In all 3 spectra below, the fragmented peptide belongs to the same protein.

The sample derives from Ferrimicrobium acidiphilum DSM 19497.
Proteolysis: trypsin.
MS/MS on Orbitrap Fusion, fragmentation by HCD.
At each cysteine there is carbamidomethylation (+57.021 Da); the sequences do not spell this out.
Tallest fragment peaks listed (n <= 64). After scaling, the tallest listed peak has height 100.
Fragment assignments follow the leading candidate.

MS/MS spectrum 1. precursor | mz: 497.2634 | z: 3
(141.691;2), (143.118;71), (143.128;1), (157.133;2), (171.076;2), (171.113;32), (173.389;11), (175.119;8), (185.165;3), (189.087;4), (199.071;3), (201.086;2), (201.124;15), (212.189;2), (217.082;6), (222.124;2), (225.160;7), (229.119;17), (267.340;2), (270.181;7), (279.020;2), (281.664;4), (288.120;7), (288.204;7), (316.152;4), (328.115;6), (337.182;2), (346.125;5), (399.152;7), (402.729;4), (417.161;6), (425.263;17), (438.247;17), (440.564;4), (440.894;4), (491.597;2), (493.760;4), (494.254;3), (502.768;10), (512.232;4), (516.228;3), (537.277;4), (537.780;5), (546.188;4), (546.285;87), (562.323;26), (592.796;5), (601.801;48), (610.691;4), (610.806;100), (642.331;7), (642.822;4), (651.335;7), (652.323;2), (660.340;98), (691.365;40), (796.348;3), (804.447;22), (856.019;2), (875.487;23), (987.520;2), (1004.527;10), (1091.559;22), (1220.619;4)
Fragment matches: y1 (175.119), y2 (288.204), y3 (425.263), y4 (562.323), y4^2 (281.664), y5 (691.365), y6 (804.447), y6^2 (402.729), y7 (875.487), y7^2 (438.247), y8 (1004.527), y8^2 (502.768), y9 (1091.559), y9^2 (546.285), y10^2 (610.806), y11^2 (660.340), y11^3 (440.564), b2 (171.113), b3 (270.181), b11^2 (601.801), y5-H2O^2 (337.182), y8-H2O^2 (493.760), y8-NH3^2 (494.254), y9-H2O^2 (537.277), y11-H2O^2 (651.335), b11-H2O^2 (592.796), a2 (143.118), internal ES-CO (189.087), internal ES-H2O (199.071), internal EA (201.086), internal VE-CO (201.124), internal ES (217.082), internal VE (229.119), internal SEA (288.120), internal VES (316.152), internal ESE-H2O (328.115), internal ESE (346.125), internal ESEA (417.161), y11^3+i (440.894), y9-H2O^2+i (537.780)
Matches:
#1 GLVESEAIEHHLR (0.99)

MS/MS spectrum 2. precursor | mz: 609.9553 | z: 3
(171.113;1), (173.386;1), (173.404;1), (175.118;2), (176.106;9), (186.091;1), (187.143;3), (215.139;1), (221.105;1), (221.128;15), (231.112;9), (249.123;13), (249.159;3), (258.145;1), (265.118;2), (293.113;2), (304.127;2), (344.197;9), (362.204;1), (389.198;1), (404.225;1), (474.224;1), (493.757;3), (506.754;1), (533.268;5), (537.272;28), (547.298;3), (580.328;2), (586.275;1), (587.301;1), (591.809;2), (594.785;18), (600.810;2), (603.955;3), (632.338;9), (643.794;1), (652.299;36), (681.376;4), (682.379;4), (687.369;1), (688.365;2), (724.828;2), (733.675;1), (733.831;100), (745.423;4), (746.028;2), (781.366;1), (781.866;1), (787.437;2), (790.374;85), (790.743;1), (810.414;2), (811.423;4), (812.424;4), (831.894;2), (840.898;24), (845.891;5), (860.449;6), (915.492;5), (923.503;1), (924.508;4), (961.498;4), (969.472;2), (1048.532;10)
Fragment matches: y1 (175.118), y4 (547.298), y6 (790.374), y8^2 (493.757), y9^2 (537.272), y10^2 (594.785), y11^2 (652.299), y12^2 (733.831), y14^2 (840.898), b2 (249.123), b3 (362.204), y8-NH3 (969.472), y10-NH3^2 (586.275), y11-NH3^2 (643.794), y12-H2O^2 (724.828), y13-H2O^2 (781.366), y13-NH3^2 (781.866), y14-H2O^2 (831.894), b2-H2O (231.112), b3-H2O (344.197), a2 (221.128), parent-H2O^3 (603.955), internal TI-CO (187.143), internal TI (215.139)
Matches:
#1 FTIYDDSPVQDESRR (0.99)
Apparently also in the isolation window: GISTDIVEASAR, 2+, precursor 609.82. Ions: b2 (171.113), b3 (258.145), y4 (404.225), b5 (474.224), y5 (533.268), b6 (587.301), y6 (632.338), y7 (745.423), y8 (860.449), y9 (961.498), y10 (1048.532)

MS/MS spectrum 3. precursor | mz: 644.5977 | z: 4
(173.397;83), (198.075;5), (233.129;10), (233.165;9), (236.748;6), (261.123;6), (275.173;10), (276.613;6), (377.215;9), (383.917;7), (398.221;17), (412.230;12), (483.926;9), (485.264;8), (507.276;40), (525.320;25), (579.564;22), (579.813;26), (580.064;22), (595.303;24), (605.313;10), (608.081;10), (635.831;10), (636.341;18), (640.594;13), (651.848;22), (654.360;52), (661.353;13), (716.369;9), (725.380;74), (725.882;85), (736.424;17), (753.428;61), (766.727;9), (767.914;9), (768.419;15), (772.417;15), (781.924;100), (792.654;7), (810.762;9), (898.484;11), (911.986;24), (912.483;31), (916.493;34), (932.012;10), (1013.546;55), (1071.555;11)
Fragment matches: y3 (275.173), y4 (412.230), y5 (525.320), y6 (654.360), y7 (753.428), y7^2 (377.215), y8 (916.493), y9 (1013.546), y9^2 (507.276), y17^2 (932.012), y21^3 (772.417), y21^4 (579.564), b3 (398.221), b10 (1071.555), b12^2 (661.353), b13^2 (725.380), b13^3 (483.926), b14^2 (781.924), b16^2 (911.986), y6-H2O (636.341), y8-H2O (898.484), b13-H2O^2 (716.369), a2 (233.165), internal PY-CO (233.129), internal PY (261.123), y21^4+i (579.813), y21^4+2i (580.064), b13^2+i (725.882), b16^2+i (912.483)
Matches:
#1 FLHSDISSIAHLQIPYVELHGAK (0.99)

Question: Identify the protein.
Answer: N-alpha-acetyl-L-2,4-diaminobutyric acid deacetylase (doeB, A0A0D8FQJ0).

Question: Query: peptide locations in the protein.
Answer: FLHSDISSIAHLQIPYVELHGAK (5-27), FTIYDDSPVQDESRR (137-151), GLVESEAIEHHLR (195-207).

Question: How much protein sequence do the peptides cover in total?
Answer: Coverage by residue: 51 of 310 (16%).